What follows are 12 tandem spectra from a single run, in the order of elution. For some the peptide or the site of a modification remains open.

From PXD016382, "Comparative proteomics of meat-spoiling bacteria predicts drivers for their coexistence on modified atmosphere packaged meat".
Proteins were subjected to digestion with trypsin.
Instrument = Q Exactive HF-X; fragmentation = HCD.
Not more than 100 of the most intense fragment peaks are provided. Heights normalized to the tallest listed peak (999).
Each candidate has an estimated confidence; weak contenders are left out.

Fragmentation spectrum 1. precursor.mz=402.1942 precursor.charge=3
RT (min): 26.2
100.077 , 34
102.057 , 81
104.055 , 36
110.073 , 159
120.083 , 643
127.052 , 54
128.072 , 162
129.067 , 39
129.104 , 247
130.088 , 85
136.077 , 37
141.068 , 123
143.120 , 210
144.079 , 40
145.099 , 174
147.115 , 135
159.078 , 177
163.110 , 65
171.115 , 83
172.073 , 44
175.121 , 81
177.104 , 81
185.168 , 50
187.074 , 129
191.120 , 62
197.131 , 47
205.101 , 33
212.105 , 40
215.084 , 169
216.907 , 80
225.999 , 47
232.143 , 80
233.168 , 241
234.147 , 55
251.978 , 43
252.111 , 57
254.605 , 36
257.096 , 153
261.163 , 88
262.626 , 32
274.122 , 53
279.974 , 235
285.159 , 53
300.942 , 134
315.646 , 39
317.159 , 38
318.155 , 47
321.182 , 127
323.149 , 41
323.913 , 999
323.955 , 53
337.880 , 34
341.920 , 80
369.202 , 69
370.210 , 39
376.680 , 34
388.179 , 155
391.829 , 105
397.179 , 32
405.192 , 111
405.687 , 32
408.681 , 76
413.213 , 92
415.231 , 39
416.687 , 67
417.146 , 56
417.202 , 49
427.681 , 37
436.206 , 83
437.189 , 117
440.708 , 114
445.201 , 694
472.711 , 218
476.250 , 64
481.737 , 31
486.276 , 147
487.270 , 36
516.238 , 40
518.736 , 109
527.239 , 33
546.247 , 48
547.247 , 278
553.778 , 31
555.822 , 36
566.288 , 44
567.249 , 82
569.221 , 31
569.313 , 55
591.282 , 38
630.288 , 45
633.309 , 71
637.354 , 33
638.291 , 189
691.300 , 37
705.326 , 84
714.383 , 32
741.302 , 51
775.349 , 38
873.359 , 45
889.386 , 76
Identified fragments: y1 +R 175.121, y2 +G 232.143, y3 +H 369.202, y4 +M[Oxidation] 516.238, y5 +N 630.288, y5++ 315.646, y7++ +GE 408.681, y8 +G 873.359, y8++ 437.189, y9++ +A 472.711, y10++ +F 546.247, b2 +LF 261.163, y5-CH4SO 566.288, y6-H2O 741.302, y7-CH4SO++ 376.680, y8-CH4SO++ 405.192, y9-CH4SO++ 440.708, a2 233.168, Imm-E 102.057, Imm-M 104.055, Imm-H 110.073, Imm-F 120.083
Shortlist:
1. LFAGGENM[Oxidation]HGR [very high]
PTMs: oxidation on M8 | Theoretical neutral mass: 1203.5455 Da | Order taken from the database: G5-E6

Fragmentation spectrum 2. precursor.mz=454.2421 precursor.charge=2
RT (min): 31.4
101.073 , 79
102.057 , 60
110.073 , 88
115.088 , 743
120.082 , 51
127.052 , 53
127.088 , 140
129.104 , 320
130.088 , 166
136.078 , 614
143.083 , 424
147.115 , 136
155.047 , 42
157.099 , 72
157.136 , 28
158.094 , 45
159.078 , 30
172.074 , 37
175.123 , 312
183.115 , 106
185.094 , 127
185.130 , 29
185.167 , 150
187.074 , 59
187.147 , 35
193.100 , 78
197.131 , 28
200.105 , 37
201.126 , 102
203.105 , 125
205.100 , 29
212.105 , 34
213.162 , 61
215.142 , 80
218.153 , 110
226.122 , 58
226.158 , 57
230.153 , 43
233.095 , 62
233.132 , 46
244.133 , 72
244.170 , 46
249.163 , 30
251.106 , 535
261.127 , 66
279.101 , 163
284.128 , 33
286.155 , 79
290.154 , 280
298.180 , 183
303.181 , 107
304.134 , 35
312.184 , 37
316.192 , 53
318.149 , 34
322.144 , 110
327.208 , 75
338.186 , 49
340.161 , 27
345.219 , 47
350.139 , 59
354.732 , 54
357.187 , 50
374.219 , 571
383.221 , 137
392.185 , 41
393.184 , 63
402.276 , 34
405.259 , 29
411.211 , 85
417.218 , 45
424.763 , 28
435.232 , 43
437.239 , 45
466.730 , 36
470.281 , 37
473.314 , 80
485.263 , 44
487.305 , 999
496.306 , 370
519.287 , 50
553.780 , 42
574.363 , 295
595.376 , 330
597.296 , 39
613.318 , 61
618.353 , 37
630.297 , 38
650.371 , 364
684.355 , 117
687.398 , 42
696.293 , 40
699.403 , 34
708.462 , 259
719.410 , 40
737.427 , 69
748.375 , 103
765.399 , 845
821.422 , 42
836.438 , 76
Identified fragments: y1 +R 175.123, y2 +Q 303.181, y3 +A 374.219, y4 +L 487.305, y5 +Y 650.371, y6 +N[Deamidated] 765.399, y7 +A 836.438, b2 +AA 143.083, y1-NH3 158.094, y2-NH3 286.155, y4-NH3 470.281, y6-NH3 748.375, a2 115.088, internal-AN[Deamidated]Y 350.139, internal-N[Deamidated]YL 392.185, Imm-Q 101.073, Imm-Y 136.078
Shortlist:
1. AAN[Deamidated]YLAQR [very high]
PTMs: deamidation on N3 | Theoretical neutral mass: 906.4559 Da | Order taken from the database: none

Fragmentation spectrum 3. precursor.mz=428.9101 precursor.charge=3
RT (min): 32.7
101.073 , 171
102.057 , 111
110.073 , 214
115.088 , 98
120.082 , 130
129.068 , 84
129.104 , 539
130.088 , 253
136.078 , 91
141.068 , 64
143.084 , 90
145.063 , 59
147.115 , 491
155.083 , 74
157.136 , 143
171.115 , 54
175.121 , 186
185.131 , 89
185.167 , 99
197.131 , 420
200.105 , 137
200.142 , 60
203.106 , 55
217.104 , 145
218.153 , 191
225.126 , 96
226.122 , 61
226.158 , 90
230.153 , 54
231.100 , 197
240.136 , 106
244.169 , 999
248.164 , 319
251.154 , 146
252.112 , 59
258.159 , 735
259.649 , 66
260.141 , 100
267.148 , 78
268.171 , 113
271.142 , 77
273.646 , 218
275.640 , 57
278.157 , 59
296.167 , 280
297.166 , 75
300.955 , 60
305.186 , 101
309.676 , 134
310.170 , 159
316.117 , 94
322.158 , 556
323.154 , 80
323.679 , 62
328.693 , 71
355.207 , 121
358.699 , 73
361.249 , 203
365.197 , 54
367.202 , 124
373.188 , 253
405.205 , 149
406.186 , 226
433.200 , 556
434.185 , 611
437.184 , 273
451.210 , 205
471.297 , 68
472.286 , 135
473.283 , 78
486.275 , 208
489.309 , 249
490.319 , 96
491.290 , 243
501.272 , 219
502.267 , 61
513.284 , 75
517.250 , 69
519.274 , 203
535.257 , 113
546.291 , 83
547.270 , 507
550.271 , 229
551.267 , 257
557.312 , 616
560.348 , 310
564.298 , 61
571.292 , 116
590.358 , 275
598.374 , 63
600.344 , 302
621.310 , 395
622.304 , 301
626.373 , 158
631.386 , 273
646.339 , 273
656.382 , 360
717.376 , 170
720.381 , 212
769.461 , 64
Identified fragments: y1 +R 175.121, y2 +M[Oxidation] 322.158, y3 +D 437.184, y4 +L 550.271, y4++ 275.640, y5 +A 621.310, y6 +V 720.381, b2 +KA 200.142, y2-CH4SO 258.159, y3-CH4SO 373.188, y4-CH4SO 486.275, y5-CH4SO 557.312, y6-CH4SO 656.382, y7-CH4SO 769.461, b10-H2O++ 546.291, Imm-H 110.073
Shortlist:
1. KANHIVALDM[Oxidation]R isolated at M+1 [high]
PTMs: oxidation on M10 | Theoretical neutral mass: 1282.6816 Da | Organism: Leuconostoc gelidum | Order taken from the database: K1-A2, N3-I5

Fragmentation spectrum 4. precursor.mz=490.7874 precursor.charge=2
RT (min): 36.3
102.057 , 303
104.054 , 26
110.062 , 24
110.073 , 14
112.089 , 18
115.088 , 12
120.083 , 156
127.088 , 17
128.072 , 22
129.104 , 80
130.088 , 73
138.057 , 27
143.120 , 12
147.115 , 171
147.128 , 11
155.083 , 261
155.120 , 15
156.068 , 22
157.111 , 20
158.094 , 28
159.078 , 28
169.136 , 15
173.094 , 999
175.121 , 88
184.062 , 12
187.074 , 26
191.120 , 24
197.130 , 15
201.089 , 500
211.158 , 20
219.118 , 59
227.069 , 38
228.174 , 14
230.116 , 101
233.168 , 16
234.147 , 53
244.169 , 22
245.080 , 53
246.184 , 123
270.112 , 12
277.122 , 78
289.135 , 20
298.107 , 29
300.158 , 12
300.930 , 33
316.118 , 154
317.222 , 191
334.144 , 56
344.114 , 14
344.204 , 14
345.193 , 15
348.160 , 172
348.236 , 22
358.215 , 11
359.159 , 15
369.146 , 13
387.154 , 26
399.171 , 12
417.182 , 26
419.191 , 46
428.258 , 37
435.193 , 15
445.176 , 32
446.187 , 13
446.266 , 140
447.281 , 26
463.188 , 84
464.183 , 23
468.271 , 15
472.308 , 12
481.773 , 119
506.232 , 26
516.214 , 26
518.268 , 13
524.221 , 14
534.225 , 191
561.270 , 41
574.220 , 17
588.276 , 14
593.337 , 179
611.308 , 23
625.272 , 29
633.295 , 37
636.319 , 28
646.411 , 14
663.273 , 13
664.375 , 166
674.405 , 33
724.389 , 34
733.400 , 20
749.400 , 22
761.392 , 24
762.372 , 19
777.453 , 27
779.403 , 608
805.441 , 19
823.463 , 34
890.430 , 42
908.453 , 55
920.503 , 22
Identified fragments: y1 +R 175.121, y5 611.308, y6 +I 724.389, y7 +V 823.463, b6 674.405, b7 +M 805.441, y1-H2O 157.111, y1-NH3 158.094, y2-NH3 289.135, a6 646.411, a7 777.453, precursor-NH3++ 481.773, Imm-M 104.054, Imm-R-NH3 112.089, Imm-F 120.083
Shortlist:
1. RVIFGTMR isolated at M+1 [moderate]

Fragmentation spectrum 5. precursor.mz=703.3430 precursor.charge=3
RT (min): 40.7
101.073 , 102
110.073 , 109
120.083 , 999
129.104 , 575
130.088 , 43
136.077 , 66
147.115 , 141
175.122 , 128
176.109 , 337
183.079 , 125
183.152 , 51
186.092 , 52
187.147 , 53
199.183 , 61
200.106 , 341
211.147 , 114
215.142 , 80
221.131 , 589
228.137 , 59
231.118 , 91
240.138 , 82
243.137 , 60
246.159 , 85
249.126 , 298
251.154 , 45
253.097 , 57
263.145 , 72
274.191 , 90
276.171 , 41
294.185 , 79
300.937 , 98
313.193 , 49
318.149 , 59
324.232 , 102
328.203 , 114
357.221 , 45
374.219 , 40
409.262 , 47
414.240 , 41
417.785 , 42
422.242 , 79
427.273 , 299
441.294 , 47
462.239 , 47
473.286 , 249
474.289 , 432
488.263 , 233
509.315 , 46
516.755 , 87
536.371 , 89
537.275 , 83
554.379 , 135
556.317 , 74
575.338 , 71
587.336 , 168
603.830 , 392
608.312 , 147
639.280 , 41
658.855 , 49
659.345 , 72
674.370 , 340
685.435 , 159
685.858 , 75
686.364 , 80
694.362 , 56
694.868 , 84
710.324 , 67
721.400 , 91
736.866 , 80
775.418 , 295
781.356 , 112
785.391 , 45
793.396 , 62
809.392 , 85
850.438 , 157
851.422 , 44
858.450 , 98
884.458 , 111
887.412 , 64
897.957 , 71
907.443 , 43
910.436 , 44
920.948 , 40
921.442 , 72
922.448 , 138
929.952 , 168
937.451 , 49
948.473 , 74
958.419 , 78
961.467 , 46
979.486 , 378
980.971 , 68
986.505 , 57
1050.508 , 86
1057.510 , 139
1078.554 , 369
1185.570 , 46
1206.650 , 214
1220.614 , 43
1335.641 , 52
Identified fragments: y1 +R 175.122, y2 +A 246.159, y3 +Q 374.219, y4 +N 488.263, y5 +V 587.336, y6 +S 674.370, y7 +T 775.418, y8 +M[Oxidation] 922.448, y9 +Q 1050.508, y11 +AV 1220.614, y12 +D 1335.641, y13++ +H 736.866, y14++ +I 793.396, y17++ +SAD 929.952, b2 +FT 249.126, b8 887.412, b9 +A 958.419, b10 +V 1057.510, b11 +Q 1185.570, y8-CH4SO 858.450, y9-H2O++ 516.755, y17-CH4SO++ 897.957, y17-H2O++ 920.948, y17-NH3++ 921.442, b2-H2O 231.118, b3-H2O 318.149, a2 221.131, Imm-Q 101.073, Imm-H 110.073, Imm-F 120.083
Shortlist:
1. FTSADIHDAVQM[Oxidation]TSVNQAR isolated at M+1 [very high]
PTMs: oxidation on M12 | Theoretical neutral mass: 2105.9800 Da | Order taken from the database: F1-T2, S3-D5

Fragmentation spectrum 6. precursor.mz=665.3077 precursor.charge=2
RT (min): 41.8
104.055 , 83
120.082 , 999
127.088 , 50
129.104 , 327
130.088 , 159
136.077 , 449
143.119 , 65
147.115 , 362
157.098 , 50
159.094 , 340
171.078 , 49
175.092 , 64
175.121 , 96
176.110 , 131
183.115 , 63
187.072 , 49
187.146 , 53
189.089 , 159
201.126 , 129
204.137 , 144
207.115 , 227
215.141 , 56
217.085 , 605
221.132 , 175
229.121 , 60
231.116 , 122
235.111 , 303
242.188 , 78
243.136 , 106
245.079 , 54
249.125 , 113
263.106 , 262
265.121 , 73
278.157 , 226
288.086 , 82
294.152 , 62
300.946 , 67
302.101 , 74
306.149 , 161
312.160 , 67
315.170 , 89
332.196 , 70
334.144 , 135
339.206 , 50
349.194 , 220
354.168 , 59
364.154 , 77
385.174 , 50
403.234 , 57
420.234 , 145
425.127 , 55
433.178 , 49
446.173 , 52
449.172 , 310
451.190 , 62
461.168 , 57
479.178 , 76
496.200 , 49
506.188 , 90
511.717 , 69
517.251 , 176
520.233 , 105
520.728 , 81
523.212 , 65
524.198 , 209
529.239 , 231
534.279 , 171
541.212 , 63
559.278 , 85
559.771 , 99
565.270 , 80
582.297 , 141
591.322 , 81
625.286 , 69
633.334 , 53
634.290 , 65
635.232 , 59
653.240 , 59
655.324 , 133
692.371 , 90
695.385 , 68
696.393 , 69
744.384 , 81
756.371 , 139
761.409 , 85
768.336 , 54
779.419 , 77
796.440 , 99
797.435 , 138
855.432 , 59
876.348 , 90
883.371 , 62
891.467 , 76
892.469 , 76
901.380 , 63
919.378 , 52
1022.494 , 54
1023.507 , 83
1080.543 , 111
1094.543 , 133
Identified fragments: y1 +K 147.115, y2 +M[Oxidation] 294.152, y5 +PTY 655.324, y6 +T 756.371, y7 +V 855.432, b3 +DGD 288.086, y1-H2O 129.104, y1-NH3 130.088, y5-CH4SO 591.322, y6-CH4SO 692.371, y8-H2O 1023.507, Imm-M 104.055, Imm-Y 136.077, Imm-W 159.094
Shortlist:
1. DGDWVTPTYM[Oxidation]K isolated at M+1 [moderate]

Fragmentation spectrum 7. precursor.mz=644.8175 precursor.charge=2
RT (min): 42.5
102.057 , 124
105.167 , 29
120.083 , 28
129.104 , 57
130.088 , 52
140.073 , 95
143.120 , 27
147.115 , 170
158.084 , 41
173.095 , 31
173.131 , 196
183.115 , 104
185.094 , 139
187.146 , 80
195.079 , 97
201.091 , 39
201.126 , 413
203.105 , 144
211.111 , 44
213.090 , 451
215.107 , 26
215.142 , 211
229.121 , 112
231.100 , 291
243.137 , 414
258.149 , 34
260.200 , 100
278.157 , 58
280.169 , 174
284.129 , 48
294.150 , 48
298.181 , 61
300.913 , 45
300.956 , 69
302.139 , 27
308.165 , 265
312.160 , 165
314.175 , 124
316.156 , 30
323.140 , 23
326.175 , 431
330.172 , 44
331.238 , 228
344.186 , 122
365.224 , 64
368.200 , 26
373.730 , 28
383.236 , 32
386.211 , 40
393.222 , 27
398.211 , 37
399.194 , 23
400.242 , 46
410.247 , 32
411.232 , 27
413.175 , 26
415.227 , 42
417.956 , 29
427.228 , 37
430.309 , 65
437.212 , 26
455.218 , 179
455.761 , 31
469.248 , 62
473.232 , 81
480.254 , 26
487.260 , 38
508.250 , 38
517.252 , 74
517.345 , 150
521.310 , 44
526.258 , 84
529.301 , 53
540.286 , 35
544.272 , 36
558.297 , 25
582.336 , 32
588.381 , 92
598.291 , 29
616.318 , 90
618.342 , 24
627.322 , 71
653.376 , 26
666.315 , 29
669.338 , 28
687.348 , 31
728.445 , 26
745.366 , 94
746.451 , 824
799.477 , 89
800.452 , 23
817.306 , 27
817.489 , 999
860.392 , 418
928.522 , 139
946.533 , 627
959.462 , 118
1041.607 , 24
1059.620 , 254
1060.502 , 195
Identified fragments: y1 +K 147.115, y2 +M 278.157, y5 +N[Ammonia-loss]AA 517.252, y6 +V 616.318, y7 +E 745.366, y8 +D 860.392, y9 +V 959.462, y10 +T 1060.502, b2 +EV 229.121, b3 +T 330.172, b5 +VD 544.272, y1-H2O 129.104, y1-NH3 130.088, b2-H2O 211.111, b3-H2O 312.160, b4-H2O 411.232, b5-H2O 526.258, a1 102.057, a2 201.126, internal-TVD 316.156, internal-VTVD 415.227
Shortlist:
1. EVTVDEVN[Ammonia-loss]AAMK [moderate]

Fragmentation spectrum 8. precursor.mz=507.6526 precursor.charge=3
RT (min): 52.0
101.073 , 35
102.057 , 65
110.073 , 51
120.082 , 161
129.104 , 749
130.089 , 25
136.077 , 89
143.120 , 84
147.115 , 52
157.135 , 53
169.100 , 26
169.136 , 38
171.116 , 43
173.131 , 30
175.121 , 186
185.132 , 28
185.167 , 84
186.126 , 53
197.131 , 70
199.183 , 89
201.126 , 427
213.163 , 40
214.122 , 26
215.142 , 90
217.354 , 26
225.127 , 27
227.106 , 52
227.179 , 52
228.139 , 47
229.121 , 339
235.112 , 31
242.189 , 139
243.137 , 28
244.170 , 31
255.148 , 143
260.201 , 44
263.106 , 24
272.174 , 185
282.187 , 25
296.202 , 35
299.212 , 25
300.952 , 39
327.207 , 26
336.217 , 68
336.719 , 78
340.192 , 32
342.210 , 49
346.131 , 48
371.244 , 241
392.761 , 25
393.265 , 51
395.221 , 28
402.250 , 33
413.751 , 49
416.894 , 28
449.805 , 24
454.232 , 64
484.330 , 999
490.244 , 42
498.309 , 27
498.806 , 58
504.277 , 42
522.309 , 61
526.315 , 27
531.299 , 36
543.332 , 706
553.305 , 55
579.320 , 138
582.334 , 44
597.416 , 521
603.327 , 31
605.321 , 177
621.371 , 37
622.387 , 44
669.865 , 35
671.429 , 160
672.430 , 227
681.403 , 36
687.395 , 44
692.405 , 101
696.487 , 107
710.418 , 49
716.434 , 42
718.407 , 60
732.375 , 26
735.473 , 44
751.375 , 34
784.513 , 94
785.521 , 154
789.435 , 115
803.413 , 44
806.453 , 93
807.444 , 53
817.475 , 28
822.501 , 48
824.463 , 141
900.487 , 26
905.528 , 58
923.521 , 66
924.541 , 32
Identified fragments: y1 +R 175.121, y2 +P 272.174, y3 +V 371.244, y3++ 186.126, y4 +I 484.330, y5 +I 597.416, y5++ 299.212, y6 +V 696.487, b2 +EL 243.137, b6 710.418, b7 +N 824.463, y2-NH3 255.148, b2-H2O 225.127, b5-H2O 579.320, b6-H2O 692.405, b7-H2O 806.453, b8-H2O 905.528, a1 102.057, a2 215.142, internal-INV 327.207, internal-PEI 340.192, internal-PEIN 454.232, internal-PEINV 553.305
Shortlist:
1. ELKPEINVIIVPR isolated at M+1 [very high]
PTMs: none | Theoretical neutral mass: 1518.9134 Da | Order taken from the database: E1-L2, K3-I6

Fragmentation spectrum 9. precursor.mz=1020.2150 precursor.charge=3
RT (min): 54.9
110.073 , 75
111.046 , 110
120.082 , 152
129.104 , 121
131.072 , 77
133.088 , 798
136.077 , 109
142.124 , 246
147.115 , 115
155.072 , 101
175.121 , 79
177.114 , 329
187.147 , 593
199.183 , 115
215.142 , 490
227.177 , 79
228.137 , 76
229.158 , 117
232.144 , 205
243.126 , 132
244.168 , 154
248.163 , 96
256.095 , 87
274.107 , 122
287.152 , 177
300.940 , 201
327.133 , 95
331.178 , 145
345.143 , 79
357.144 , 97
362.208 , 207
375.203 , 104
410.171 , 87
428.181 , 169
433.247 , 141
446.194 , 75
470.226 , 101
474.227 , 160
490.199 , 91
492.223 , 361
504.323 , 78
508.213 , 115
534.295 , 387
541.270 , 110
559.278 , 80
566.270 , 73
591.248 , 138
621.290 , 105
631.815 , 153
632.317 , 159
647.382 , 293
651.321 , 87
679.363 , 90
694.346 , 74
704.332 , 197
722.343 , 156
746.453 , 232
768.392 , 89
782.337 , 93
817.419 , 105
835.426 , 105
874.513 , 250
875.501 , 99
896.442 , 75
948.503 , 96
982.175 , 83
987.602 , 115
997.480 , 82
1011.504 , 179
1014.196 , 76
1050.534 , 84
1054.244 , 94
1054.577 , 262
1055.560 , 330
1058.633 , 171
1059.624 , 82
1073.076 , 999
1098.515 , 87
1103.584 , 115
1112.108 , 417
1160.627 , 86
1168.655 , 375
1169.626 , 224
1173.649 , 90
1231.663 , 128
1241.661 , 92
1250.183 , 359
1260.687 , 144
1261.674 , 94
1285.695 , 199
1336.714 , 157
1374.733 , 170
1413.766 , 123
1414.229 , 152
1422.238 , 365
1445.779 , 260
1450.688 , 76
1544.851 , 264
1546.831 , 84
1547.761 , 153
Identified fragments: y1 +K 147.115, y2 +T 248.163, y4 +GG 362.208, y5 +A 433.247, y6 +T 534.295, y7 +I 647.382, y8 +V 746.453, y9 +Q 874.513, y10 +L 987.602, y11 +A 1058.633, y12 +D 1173.649, y13 +S 1260.687, y14 +N 1374.733, y15 +A 1445.779, y16 +V 1544.851, y21++ 1055.560, y22++ +I 1112.108, y23++ +I 1168.655, y24++ +Y 1250.183, y25++ +A 1285.695, y28++ +N[Deamidated]GT 1422.238, b2 +IT 215.142, b6 559.278, b7 +Y 722.343, b8 +I 835.426, b9 +I 948.503, y1-H2O 129.104, y14-NH3++ 679.363, y22-NH3++ 1103.584, y24-NH3++ 1241.661, b5-H2O 470.226, b6-H2O 541.270, b7-H2O 704.332, b8-H2O 817.419, a2 187.147, a7 694.346, precursor-NH3+++ 1014.196, internal-II-CO 199.183, internal-II 227.177, internal-QV 228.137, internal-TN[Deamidated]G-H2O 256.095, internal-TN[Deamidated]G 274.107, internal-N[Deamidated]GTA 345.143, Imm-H 110.073, Imm-Y 136.077
Shortlist:
1. ITN[Deamidated]GTAYIITNNHVVANSDALQVITAGGTK isolated at M+1 [high]
PTMs: deamidation on N3 | Theoretical neutral mass: 3056.5778 Da | Order taken from the database: I1-T2, N3-T5, T10-V14

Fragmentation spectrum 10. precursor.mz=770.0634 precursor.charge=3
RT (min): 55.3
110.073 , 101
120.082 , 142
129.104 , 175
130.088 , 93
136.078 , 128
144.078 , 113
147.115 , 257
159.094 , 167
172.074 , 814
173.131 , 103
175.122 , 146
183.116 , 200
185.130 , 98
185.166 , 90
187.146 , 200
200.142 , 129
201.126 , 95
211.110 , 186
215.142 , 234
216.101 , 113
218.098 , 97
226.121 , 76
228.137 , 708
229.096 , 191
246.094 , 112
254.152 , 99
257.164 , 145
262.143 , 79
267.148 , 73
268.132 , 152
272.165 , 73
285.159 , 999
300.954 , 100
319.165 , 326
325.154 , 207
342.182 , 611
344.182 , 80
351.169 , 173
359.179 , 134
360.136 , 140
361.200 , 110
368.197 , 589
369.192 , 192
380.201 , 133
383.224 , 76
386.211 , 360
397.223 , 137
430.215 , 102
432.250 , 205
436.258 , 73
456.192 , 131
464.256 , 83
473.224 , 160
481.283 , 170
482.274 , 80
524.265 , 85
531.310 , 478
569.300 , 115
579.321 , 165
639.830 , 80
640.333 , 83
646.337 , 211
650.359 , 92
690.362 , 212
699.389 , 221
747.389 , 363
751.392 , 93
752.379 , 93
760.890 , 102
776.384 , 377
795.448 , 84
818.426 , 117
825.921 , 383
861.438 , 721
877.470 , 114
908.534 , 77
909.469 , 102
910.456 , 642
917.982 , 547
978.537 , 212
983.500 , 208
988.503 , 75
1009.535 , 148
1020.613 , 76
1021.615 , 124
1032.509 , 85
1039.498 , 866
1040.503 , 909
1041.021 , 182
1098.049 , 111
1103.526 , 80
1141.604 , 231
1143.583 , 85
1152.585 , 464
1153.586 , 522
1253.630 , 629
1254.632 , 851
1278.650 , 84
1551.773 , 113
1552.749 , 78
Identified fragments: y1 +K 147.115, y2 +D 262.143, y3 +G 319.165, y4 +L 432.250, y5 +F 579.321, y6 +A 650.359, y9 +TNL 978.537, y10 +Y 1141.604, y11++ +H 639.830, y12++ +T 690.362, y14 +GD 1551.773, y14++ 776.384, y15++ +V 825.921, y16++ +A 861.438, y17++ +L 917.982, y18++ +M 983.500, b2 +LN 228.137, b3 +N 342.182, b4 +M 473.224, y1-H2O 129.104, y1-NH3 130.088, y17-NH3++ 909.469, b2-NH3 211.110, b3-NH3 325.154, b9-H2O 910.456, a2 200.142, internal-NML 359.179, internal-NNM 360.136, internal-NMLA 430.215, Imm-H 110.073, Imm-F 120.082, Imm-Y 136.078, y11++ isotope 640.333
Shortlist:
1. LNNMLAVGDTHYTNLAFLGDK isolated at M+1 [very high]
PTMs: none | Theoretical neutral mass: 2306.1365 Da | Organism: Leuconostoc gasicomitatum | Order taken from the database: L1-N2, G8-D9, T13-L15

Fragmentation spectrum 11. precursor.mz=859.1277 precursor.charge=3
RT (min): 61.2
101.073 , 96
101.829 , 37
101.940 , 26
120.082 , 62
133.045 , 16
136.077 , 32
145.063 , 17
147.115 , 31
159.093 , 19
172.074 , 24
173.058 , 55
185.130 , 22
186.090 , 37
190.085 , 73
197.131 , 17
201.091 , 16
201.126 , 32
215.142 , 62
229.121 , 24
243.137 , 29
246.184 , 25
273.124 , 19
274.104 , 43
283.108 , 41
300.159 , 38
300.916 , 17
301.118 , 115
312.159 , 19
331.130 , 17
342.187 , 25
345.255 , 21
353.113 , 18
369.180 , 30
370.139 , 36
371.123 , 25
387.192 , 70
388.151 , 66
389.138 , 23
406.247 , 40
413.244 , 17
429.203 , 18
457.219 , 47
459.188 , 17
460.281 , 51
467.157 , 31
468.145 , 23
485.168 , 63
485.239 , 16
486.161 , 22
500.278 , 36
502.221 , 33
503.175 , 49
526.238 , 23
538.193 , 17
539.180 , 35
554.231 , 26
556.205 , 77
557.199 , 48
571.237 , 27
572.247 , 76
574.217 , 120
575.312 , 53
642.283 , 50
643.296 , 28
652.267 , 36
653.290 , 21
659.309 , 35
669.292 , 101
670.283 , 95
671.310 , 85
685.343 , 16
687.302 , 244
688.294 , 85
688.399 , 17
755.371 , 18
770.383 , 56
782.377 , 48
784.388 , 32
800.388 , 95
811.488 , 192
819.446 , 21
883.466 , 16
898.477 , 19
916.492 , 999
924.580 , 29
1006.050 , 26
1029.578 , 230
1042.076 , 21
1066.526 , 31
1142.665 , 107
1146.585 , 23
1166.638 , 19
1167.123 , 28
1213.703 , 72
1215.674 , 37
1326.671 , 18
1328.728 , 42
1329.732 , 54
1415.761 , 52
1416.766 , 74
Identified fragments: y8 811.488, y8++ 406.247, y9 +I 924.580, y19++ 1006.050, b2 +EL 243.137, b3-H2O 312.159, a2 215.142, Imm-Q 101.073, Imm-F 120.082, Imm-Y 136.077
Shortlist:
1. ELSYAGFAVFHDEAIIPAIQGGIR isolated at M+1 [very low]

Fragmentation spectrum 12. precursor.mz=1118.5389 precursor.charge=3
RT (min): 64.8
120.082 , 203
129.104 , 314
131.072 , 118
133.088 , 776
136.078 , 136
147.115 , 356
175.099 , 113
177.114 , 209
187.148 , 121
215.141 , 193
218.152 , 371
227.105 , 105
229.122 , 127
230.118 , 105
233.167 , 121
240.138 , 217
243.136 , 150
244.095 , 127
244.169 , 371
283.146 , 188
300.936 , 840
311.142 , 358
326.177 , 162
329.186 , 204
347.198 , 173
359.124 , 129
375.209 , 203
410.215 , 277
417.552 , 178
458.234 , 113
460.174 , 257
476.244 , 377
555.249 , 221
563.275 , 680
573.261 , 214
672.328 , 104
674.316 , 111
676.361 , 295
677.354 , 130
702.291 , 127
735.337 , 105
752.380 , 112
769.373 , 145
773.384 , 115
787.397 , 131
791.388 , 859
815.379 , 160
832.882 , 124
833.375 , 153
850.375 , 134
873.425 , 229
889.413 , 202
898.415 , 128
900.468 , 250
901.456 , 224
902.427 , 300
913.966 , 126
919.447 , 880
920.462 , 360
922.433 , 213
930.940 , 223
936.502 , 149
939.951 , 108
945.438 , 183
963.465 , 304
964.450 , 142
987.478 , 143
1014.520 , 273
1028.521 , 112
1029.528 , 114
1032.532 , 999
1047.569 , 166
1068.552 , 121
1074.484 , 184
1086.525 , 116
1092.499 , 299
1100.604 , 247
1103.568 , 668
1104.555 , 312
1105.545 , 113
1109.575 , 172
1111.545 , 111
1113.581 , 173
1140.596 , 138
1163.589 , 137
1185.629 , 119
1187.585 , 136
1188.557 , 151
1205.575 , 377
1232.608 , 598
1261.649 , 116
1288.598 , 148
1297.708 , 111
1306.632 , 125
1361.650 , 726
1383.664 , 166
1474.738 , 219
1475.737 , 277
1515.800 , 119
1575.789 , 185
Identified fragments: y1 +K 147.115, y2 +A 218.152, y3 +E 347.198, y4 +E 476.244, y5 +S 563.275, y6 +L 676.361, y7 +D 791.388, y8 +Q 919.447, y9 +L 1032.532, y10 +A 1103.568, y11 +E 1232.608, y12 +E 1361.650, y13 +L 1474.738, y14 +T 1575.789, b6 735.337, b7 +D 850.375, b8 +I 963.465, b9 +E 1092.499, b10 +L 1205.575, b11 +T 1306.632, b14++ +QDD 832.882, b15++ +L 889.413, b16++ +T 939.951, y1-H2O 129.104, y3-H2O 329.186, y4-H2O 458.234, y7-H2O 773.384, y8-NH3 902.427, y9-H2O 1014.520, y10-NH3 1086.525, y12-H2O++ 672.328, b2-H2O 240.138, b8-H2O 945.438, b9-H2O 1074.484, b10-H2O 1187.585, b10-NH3 1188.557, b11-H2O 1288.598, b16-H2O++ 930.940, b17-H2O++ 987.478, internal-LT-CO 187.148, internal-LT 215.141, internal-DI 229.122, internal-TQ 230.118, internal-IE 243.136, internal-NE 244.095, internal-NED 359.124, internal-TQDD 460.174, Imm-F 120.082, y13 isotope 1475.737
Shortlist:
1. EKFSNEDIELTQDDLTLEEALQDLSEEAK isolated at M+1 [moderate]
2. EKFSNEDIELTQ[Deamidated]DDLTLEEALQDLSEEAK [very low]
Either deamidation, or the instrument picked a heavier isotope.
Organism: Leuconostoc gasicomitatum